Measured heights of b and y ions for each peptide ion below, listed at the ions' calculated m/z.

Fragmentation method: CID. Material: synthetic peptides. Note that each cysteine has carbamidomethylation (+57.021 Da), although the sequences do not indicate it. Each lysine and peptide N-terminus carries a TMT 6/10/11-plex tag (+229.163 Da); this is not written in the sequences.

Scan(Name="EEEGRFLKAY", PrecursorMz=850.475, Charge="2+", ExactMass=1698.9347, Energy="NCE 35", peaks=[(359.21, 12, "b1"), (415.71, 2, "b5²⁺"), (488.26, 18, "b2"), (489.25, 2, "b6²⁺"), (513.82, 2, "y6²⁺"), (542.33, 32, "y7²⁺"), (545.79, 2, "b7²⁺"), (606.85, 32, "y8²⁺"), (610.38, 18, "y3"), (617.30, 32, "b3"), (671.37, 67, "y9²⁺"), (674.32, 4, "b4"), (723.46, 20, "y4"), (724.42, 100, "b8²⁺"), (759.94, 88, "b9²⁺"), (830.42, 13, "b5"), (870.53, 21, "y5"), (977.49, 5, "b6"), (1026.63, 2, "y6"), (1083.65, 47, "y7"), (1090.57, 13, "b7"), (1212.69, 20, "y8"), (1341.74, 12, "y9")])

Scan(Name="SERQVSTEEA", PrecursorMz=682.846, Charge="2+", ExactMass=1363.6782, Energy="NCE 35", peaks=[(317.20, 2, "b1"), (415.24, 5, "b5²⁺"), (446.24, 8, "b2"), (449.19, 1, "y4"), (458.76, 5, "b6²⁺"), (509.28, 8, "b7²⁺"), (573.80, 70, "b8²⁺"), (602.35, 6, "b3"), (635.29, 1, "y6"), (638.32, 100, "b9²⁺"), (730.40, 2, "b4"), (829.47, 5, "b5"), (916.50, 3, "b6"), (919.45, 8, "y8"), (1017.55, 2, "b7"), (1048.49, 2, "y9"), (1146.60, 4, "b8")])

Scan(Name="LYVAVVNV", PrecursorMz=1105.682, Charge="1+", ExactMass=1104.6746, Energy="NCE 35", peaks=[(343.25, 3, "b1"), (506.32, 15, "b2"), (600.37, 2, "y6"), (605.39, 27, "b3"), (676.42, 49, "b4"), (775.49, 87, "b5"), (874.56, 100, "b6"), (988.60, 44, "b7")])

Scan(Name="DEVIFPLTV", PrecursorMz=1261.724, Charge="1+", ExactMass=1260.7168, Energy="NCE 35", peaks=[(474.24, 25, "b2"), (573.31, 51, "b3"), (576.34, 2, "y5"), (686.39, 84, "b4"), (833.46, 100, "b5"), (930.51, 8, "b6"), (1043.60, 37, "b7"), (1144.65, 31, "b8")])

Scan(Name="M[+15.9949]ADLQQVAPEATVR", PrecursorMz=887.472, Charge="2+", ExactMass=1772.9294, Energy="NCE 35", peaks=[(446.27, 20, "y4"), (563.27, 40, "b3"), (672.37, 60, "y6"), (743.40, 40, "y7"), (842.47, 20, "y8"), (970.53, 20, "y9"), (1031.54, 40, "b7"), (1102.58, 40, "b8"), (1211.67, 100, "y11")])

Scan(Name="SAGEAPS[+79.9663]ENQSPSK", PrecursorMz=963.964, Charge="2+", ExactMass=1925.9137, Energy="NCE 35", peaks=[(317.20, 7, "b1"), (376.28, 15, "y1"), (388.24, 9, "b2"), (445.26, 10, "b3"), (463.31, 5, "y2"), (560.36, 51, "y3"), (574.30, 68, "b4"), (593.27, 4, "y8²⁺"), (645.34, 100, "b5"), (647.39, 37, "y4"), (677.32, 5, "y10²⁺"), (742.39, 9, "b6"), (770.35, 3, "y12²⁺"), (775.45, 12, "y5"), (805.87, 7, "y13²⁺"), (889.49, 37, "y6"), (909.39, 11, "b7"), (1018.54, 23, "y7"), (1038.43, 3, "b8"), (1152.48, 5, "b9"), (1185.54, 59, "y8"), (1280.54, 7, "b10"), (1282.59, 23, "y9"), (1353.62, 10, "y10"), (1367.57, 5, "b11"), (1464.62, 1, "b12"), (1539.69, 2, "y12"), (1551.65, 1, "b13"), (1610.73, 1, "y13")])